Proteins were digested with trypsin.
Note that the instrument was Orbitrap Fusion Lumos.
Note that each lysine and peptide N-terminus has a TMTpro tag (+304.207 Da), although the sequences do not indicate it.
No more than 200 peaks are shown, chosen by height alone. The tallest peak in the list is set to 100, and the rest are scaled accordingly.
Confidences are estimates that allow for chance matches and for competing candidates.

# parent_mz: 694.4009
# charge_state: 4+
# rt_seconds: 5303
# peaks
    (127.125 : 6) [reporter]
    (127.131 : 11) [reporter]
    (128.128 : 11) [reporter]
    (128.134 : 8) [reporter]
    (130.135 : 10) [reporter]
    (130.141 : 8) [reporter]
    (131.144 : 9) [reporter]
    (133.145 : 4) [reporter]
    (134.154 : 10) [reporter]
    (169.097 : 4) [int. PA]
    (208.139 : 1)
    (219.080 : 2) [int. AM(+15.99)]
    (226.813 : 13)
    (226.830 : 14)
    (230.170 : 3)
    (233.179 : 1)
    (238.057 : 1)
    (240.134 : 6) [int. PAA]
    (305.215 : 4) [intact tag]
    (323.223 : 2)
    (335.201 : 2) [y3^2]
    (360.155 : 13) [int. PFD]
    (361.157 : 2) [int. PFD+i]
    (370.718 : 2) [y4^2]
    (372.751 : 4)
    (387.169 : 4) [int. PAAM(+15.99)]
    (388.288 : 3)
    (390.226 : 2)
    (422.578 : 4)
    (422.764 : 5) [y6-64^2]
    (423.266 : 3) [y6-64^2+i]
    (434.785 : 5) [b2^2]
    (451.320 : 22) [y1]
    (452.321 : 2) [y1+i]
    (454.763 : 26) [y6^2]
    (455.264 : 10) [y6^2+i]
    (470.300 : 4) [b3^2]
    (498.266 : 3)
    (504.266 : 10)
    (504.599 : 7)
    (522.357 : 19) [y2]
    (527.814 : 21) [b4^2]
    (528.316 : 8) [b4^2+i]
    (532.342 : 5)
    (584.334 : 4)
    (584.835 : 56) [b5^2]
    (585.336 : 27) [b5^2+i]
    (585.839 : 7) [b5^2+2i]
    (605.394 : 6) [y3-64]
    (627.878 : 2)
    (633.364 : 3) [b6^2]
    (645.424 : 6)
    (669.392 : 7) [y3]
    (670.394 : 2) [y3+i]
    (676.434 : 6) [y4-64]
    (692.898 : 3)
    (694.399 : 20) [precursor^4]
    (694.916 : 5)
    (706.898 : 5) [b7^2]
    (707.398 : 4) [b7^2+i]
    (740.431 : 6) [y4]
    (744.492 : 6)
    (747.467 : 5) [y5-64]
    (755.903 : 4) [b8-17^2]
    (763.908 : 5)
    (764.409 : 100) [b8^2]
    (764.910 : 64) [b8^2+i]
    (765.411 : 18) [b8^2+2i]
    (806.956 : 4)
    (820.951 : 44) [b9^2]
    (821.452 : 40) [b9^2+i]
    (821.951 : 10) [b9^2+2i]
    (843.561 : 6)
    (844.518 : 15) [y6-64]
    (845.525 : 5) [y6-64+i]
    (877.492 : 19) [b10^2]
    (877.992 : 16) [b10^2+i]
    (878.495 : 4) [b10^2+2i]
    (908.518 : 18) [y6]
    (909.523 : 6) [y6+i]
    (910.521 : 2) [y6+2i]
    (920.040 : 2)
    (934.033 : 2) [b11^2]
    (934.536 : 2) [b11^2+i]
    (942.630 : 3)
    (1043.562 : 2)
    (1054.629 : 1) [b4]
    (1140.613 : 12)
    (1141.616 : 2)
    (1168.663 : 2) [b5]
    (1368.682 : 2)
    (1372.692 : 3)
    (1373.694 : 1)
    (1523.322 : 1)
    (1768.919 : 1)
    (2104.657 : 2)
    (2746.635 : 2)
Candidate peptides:
* MKADNPFDLLLPAAM(+15.99)AK	0.99
Modified residues: oxidation on M15
Chemical formula: C107[13C]21H211N23[15N]6O33S2
Monoisotopic mass: 2773.5692 Da
Matched intensity: 84%
Backbone bonds with an ion: 14 of 16
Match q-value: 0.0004
Likely co-fragmented peptide: NILVVVPSHVFGEVLR, 3+, precursor 694.75. Ions: 532.34 b2 | 645.42 b3 | 744.49 b4 | 843.56 b5 | 942.63 b6 | 1043.56 y9 | 1140.61 y10